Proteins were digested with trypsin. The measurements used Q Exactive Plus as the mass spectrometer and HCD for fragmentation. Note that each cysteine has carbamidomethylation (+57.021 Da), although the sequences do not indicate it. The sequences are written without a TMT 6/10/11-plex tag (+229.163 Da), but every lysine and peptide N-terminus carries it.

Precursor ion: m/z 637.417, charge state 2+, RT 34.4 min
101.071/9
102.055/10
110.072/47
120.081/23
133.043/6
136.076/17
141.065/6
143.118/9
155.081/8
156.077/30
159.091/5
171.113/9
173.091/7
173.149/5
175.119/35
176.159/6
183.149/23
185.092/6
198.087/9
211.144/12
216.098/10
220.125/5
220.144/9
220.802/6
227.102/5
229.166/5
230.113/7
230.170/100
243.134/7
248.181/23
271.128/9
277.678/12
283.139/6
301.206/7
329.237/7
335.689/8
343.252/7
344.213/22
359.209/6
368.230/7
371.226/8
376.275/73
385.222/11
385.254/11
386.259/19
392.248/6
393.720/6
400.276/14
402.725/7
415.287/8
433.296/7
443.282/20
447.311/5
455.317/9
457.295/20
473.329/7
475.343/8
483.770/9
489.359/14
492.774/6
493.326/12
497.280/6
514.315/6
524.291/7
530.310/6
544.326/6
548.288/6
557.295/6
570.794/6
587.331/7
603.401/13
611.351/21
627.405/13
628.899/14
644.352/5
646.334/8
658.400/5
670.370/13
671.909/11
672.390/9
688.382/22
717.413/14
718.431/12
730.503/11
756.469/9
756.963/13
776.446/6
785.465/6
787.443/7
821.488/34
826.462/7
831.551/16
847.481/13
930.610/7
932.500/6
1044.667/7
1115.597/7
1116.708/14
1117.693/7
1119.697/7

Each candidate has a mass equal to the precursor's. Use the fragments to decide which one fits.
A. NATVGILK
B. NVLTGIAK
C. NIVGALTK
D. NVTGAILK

Best fit: D
Matched b and y ions by option: 6 for A, 6 for B, 4 for C and 10 for D.

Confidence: very strong
Fragment matches: 230.170 (intact tag); 344.213 (b1); 376.275 (y1); 415.287 (a2); 443.282 (b2); 457.295 (y7-17(2+)); 489.359 (y2); 544.326 (b3); 628.899 (prec-17(2+)); 672.390 (b5); 730.503 (y5); 785.465 (b6); 831.551 (y6); 930.610 (y7)